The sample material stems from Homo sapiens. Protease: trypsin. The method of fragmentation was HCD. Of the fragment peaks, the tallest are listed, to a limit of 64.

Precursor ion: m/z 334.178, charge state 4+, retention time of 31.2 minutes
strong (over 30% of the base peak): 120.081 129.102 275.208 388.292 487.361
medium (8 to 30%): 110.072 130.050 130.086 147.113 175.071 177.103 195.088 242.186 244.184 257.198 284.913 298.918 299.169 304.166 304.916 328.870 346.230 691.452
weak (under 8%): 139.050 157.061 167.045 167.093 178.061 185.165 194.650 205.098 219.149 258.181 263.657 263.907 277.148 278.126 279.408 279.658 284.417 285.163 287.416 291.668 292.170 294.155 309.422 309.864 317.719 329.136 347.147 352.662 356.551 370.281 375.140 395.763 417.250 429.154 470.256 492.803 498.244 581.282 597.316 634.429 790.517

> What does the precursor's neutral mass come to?
Mass (neutral) 1332.683 Da, computed as (m/z − 1.00728) × 4.

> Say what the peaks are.
y1 at 147.113 | y2 at 275.208 | y3 at 388.292 | y3(2+) at 194.650 | y4 at 487.361 | y4(2+) at 244.184 | y5 at 634.429 | y5(2+) at 317.719 | y6 at 691.452 | y6(2+) at 346.230 | y7 at 790.517 | y7(2+) at 395.763 | y8(3+) at 309.864 | y9(2+) at 492.803 | y9(3+) at 328.870 | y1-H2O at 129.102 | y1-NH3 at 130.086 | y2-H2O at 257.198 | y2-NH3 at 258.181 | y3-H2O at 370.281 | a2 at 175.071 | internal-GH-CO at 167.093 | internal-GF-CO at 177.103 | internal-GH at 195.088 | internal-GF at 205.098 | internal-IK at 242.186 | internal-GHV at 294.155 | internal-VGF at 304.166 | internal-GFVI at 417.250 | internal-SM[Oxidation]GH at 429.154 | imm(H) at 110.072 | imm(F) at 120.081

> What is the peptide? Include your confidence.
DSM[Oxidation]GHVGFVIKK
Chance of being right: 99%

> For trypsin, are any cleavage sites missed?
Cleavage did not occur after K11; the total is 1.

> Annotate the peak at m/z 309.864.
m/z 309.864 corresponds to y8(3+), i.e. the last 8 residues (HVGFVIKK), charge 3+.

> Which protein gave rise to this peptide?
Syntenin-2 (SDCBP2, Q9H190), residues 198 to 209.